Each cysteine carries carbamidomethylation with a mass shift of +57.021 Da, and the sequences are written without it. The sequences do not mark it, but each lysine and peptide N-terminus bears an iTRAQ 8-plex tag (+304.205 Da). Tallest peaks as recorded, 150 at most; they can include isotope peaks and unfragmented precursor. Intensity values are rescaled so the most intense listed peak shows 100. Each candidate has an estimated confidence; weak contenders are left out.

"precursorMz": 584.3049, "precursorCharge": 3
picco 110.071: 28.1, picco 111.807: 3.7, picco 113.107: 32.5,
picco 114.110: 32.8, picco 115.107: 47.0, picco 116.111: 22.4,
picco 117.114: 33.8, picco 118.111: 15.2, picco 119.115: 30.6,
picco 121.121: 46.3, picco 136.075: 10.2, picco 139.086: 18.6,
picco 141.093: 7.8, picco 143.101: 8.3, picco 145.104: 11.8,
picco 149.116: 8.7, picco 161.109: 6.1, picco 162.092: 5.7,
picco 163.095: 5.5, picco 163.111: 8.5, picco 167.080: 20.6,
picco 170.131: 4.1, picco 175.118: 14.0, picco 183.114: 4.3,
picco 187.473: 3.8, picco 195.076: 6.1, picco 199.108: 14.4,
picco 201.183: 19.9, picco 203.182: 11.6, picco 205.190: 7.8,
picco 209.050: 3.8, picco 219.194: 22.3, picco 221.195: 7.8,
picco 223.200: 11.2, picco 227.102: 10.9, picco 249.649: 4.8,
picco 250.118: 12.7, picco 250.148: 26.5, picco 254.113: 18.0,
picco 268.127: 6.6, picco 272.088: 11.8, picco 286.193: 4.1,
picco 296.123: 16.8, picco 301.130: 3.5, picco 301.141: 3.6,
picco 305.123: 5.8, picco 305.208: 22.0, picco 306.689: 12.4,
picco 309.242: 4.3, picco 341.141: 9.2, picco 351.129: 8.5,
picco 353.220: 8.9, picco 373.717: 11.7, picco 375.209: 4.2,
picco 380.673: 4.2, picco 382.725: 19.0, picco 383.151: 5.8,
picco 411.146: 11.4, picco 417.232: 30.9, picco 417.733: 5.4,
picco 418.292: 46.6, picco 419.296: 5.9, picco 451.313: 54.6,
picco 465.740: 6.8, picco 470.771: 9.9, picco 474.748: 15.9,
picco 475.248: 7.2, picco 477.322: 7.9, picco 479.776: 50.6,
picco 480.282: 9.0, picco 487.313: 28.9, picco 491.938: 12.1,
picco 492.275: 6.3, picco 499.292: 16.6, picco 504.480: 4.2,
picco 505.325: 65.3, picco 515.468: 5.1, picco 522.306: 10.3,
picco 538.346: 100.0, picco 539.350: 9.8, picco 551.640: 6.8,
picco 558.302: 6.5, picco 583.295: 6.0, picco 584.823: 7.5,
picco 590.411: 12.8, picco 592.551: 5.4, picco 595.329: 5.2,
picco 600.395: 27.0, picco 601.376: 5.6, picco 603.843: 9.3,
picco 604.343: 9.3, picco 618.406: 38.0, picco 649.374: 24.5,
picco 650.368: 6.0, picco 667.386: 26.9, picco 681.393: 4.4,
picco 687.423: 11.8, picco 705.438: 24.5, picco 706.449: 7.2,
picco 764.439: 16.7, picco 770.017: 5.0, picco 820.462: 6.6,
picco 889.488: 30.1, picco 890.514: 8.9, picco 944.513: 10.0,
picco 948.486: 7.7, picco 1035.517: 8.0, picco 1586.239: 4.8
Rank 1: LSISDS[Phospho]PESK
Match confidence: very strong, 99%
Elemental formula: C58[13C]14H124N17[15N]2O28P
Theoretical neutral mass: 1749.9011 Da
Precursor mass error: -4.7 ppm
Explained intensity: 57%
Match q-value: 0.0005
Source protein: Uncharacterized protein (PHATRDRAFT_44469, B7FU82)
Taxon: Phaeodactylum tricornutum
Neutral mass: 1749.893 Da
Residues the ladder does not order: none
What each peak is: reporter ion = 113.107 | reporter ion = 114.110 | reporter ion = 115.107 | reporter ion = 116.111 | reporter ion = 117.114 | reporter ion = 118.111 | reporter ion = 119.115 | reporter ion = 121.121 | int(PE) = 227.102 | intact tag = 305.208 | y4-H2O 2+ = 373.717 | y4 2+ = 382.725 | y5-H3PO4 2+ = 417.232 | y5-H3PO4 2+ M+1 = 417.733 | b1 = 418.292 | b1 M+1 = 419.296 | y1 = 451.313 | y6-H3PO4 2+ = 474.748 | y6-H3PO4 2+ M+1 = 475.248 | b2-H2O = 487.313 | b2 = 505.325 | y2 = 538.346 | y2 M+1 = 539.350 | precursor-H3PO4 3+ = 551.640 | a3 = 590.411 | b3-H2O = 600.395 | b3 = 618.406 | y3-H2O = 649.374 | y3 = 667.386 | b4-H2O = 687.423 | b4 = 705.438 | y4 = 764.439 | b5 = 820.462 | b6-H3PO4 = 889.488 | y6-H3PO4 = 948.486 | y7-H3PO4 = 1035.517

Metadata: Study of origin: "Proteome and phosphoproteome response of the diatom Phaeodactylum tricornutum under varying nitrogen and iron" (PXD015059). The biological material was derived from Phaeodactylum tricornutum. Experimental condition: material: cells. Digestion of the proteins employed trypsin. Mass spectrometer used: LTQ Orbitrap Velos.